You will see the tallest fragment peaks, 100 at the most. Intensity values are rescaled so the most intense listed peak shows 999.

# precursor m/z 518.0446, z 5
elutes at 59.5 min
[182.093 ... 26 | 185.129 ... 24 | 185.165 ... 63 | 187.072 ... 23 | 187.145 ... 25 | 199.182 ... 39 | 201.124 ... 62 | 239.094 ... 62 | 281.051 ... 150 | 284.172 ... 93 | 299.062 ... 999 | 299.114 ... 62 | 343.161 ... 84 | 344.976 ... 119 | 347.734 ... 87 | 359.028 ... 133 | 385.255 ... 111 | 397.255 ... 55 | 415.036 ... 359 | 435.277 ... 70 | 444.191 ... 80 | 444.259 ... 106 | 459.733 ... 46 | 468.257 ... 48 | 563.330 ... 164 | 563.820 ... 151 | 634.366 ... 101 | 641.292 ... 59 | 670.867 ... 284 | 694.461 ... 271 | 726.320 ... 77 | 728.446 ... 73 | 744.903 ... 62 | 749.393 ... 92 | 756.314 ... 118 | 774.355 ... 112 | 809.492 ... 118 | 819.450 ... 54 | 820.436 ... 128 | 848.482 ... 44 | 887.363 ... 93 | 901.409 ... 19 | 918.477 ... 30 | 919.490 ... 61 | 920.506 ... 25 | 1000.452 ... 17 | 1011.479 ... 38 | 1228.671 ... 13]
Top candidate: ESLREADLDHYSAVIMDEAHER (prob. 0.60)
Measured neutral mass: 2585.187 Da
Assignments: 444.191 y7++; 468.257 b4-H2O+; 641.292 y5+; 756.314 y6+; 887.363 y7+; 1000.452 y8+; 1011.479 b9-H2O+

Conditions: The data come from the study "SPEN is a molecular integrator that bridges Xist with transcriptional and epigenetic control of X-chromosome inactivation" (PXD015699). Sample from Mus musculus. Experimental condition: material: nuclear extract; extract: GFP-trap immunoprecipitate. Digestion protease: trypsin. Measured on Q Exactive HF-X (HCD).